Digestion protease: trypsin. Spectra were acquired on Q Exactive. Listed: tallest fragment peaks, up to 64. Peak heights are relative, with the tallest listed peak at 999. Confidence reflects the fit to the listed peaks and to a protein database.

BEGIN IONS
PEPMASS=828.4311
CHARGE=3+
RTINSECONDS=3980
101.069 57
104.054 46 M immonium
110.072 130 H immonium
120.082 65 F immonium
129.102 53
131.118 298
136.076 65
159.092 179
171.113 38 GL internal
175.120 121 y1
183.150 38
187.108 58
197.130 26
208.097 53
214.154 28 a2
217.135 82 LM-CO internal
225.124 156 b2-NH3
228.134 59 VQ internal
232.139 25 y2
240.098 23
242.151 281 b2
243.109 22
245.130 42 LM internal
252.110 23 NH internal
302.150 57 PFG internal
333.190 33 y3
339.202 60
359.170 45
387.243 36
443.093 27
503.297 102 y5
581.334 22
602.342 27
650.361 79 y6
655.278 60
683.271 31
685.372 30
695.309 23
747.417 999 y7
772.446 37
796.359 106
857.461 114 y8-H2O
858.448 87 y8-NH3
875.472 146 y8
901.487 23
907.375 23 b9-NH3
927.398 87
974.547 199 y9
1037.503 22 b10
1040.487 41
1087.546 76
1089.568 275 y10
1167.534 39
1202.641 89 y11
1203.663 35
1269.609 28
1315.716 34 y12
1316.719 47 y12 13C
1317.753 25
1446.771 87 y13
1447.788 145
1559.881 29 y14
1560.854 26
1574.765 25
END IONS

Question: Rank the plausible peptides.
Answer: LQTGGTDNHLMLIDVQPFGLTGR
Certainty: 99%
Probably co-isolated: TAWLNVPLQLENQQVIGANMGEEGINQGKR/4 at m/z 827.68, with 359.170: b3; 602.342: y5; 685.372: b6; 772.446: y7; 901.487: y8; 1087.546: y10